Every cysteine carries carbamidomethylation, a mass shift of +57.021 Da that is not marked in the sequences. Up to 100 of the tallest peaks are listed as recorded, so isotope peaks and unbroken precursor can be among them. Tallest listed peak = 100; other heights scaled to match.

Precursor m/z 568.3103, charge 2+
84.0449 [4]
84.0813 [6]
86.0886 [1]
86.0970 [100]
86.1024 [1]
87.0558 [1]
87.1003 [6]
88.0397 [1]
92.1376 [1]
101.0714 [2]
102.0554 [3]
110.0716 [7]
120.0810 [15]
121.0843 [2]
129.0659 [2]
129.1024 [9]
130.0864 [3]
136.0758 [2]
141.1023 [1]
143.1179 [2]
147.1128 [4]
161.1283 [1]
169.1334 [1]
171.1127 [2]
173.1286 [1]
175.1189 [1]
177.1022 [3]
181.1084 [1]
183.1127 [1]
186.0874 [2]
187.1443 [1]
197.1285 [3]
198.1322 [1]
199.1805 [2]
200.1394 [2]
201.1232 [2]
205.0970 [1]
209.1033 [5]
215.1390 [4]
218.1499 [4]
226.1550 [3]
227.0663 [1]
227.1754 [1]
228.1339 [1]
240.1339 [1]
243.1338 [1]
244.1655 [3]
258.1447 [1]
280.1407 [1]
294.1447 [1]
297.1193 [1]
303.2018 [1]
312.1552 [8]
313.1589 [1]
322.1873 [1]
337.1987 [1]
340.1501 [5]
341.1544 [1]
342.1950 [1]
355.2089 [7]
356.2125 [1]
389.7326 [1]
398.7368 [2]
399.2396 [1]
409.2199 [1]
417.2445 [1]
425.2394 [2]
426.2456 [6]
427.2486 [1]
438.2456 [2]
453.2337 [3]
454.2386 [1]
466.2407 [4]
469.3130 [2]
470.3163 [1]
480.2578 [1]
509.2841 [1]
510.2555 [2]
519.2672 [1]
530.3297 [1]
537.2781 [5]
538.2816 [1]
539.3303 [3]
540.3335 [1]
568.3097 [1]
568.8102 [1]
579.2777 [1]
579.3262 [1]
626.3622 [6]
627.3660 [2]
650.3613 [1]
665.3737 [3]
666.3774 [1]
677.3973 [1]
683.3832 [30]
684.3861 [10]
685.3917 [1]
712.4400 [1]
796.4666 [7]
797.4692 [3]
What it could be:
1) [Gln->pyro-Glu]-QDILGSIAHAK: high
PTMs: cyclisation to pyroglutamate on the N-terminus | Theoretical neutral mass: 1134.6033 Da | Precursor mass error: +2.4 ppm | Explained intensity: 78% | Bond coverage: 9 of 10 | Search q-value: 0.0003 | From protein: Argininosuccinate lyase (argH, A3DBU0) | Protein positions: 32-42 | Species: Acetivibrio thermocellus | Observed mass: 1134.606 Da | Residues the ladder does not order: Q1-D2
Peak labels:
84.04 a1
84.08 immonium K-17
86.10 immonium L/I
87.10 immonium L/I 13C
88.04 immonium D
101.07 immonium Q
110.07 immonium H
129.10 y1-18
130.09 y1-17
143.12 internal-LG-28
147.11 y1
171.11 internal-LG
181.11 internal-AH-28
199.18 internal-IL-28
200.14 y2-18
201.12 y2-17
209.10 internal-AH
218.15 y2
227.07 b2
227.18 internal-IL
240.13 internal-LGS-18
258.14 internal-LGS
280.14 internal-AHA
312.16 a3
313.16 a3 13C
322.19 internal-IAH
337.20 y3-18
340.15 b3
341.15 b3 13C
342.20 y7^2+
355.21 y3
356.21 y3 13C
389.73 y8-18^2+
398.74 y8^2+
399.24 y8^2+ 13C
409.22 y4-17
425.24 a4
426.25 y4
427.25 y4 13C
453.23 b4
454.24 b4 13C
510.26 b5
539.33 y5
540.33 y5 13C
568.31 precursor^2+
568.81 precursor^2+ 13C
579.28 b6-18
626.36 y6
627.37 y6 13C
665.37 y7-18
666.38 y7-18 13C
683.38 y7
684.39 y7 13C
685.39 y7 13C2
796.47 y8
797.47 y8 13C

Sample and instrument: Sample conditions: organism: SEM1b microbial consortium (Ruminiclostridium thermocellum, Coprothermobacter proteolyticus, Methanothermobacter thermautotrophicus and others); material: cells from culture; medium: spruce cellulose medium; time: 23 h. Proteolytic enzyme: trypsin. The mass spectrometer used was Q Exactive, with HCD as the fragmentation method.